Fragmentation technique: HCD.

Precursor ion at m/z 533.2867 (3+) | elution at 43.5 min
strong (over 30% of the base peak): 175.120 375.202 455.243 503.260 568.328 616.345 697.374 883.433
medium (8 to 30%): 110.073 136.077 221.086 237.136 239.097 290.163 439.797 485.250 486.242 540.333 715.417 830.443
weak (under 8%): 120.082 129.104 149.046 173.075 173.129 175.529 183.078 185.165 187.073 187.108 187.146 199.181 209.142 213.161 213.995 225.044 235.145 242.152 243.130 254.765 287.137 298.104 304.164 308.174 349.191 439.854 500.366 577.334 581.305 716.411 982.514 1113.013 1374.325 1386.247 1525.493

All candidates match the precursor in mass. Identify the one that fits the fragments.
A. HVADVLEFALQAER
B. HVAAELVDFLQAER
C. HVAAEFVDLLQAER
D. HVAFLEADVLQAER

HVAFLEADVLQAER, candidate D.

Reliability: 99%
What each peak is:
- 110.073: imm. H
- 120.082: imm. F
- 175.120: y1+
- 185.165: VL-CO internal
- 187.073: AD internal
- 209.142: a2+
- 213.161: VL internal
- 237.136: b2+
- 242.152: LQ internal
- 243.130: y4-H2O++
- 287.137: y2-NH3+
- 290.163: b3-H2O+
- 304.164: y2+
- 308.174: b3+
- 349.191: b6++
- 375.202: y3+
- 455.243: b4+
- 485.250: y4-H2O+
- 503.260: y4+
- 540.333: a5+
- 568.328: b5+
- 616.345: y5+
- 697.374: b6+
- 715.417: y6+
- 830.443: y7+
- 883.433: b8+
- 982.514: b9+